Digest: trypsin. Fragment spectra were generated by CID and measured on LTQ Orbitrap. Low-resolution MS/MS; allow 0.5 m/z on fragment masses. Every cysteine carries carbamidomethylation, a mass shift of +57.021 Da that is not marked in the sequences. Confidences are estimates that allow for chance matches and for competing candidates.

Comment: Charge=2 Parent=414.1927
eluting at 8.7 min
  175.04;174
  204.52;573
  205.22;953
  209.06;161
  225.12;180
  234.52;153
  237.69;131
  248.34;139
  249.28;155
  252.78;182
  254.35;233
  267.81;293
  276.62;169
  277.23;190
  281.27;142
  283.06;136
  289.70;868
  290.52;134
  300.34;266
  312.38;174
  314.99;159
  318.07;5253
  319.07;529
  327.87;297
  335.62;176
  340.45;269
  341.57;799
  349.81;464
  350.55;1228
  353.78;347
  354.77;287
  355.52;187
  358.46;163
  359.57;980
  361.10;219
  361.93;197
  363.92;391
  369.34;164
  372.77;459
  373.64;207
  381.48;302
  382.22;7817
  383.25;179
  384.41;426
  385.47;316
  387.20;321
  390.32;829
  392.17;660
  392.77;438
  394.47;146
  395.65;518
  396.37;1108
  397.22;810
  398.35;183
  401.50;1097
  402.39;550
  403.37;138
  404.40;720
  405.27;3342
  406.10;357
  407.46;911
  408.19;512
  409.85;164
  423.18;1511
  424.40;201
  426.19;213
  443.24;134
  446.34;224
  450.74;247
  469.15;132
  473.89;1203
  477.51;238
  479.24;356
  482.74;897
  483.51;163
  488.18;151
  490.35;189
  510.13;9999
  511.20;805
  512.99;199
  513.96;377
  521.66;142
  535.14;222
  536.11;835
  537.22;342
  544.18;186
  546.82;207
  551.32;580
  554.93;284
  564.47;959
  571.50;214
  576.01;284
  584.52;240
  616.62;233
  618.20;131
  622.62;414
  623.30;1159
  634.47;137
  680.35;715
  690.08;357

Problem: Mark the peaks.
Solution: b2 = 205.22 | b3 = 318.07 | b4-H2O = 387.20 | precursor-H2O++ = 405.27 | y3 = 423.18 | y4 = 510.13 | y4 iso1 = 511.20 | y5 = 623.30 | y6 = 680.35

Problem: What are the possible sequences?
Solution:
#1 M(+15.99)GISTM(+15.99)R (confidence 95%)

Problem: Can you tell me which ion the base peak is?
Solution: m/z 510.13 is identified as y4, representing the last 4 residues (STMR), charge 1+.

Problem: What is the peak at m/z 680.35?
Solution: At m/z 680.35: y6, corresponding to the last 6 residues (GISTMR), charge 1+.

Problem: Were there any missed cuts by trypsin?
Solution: It has none.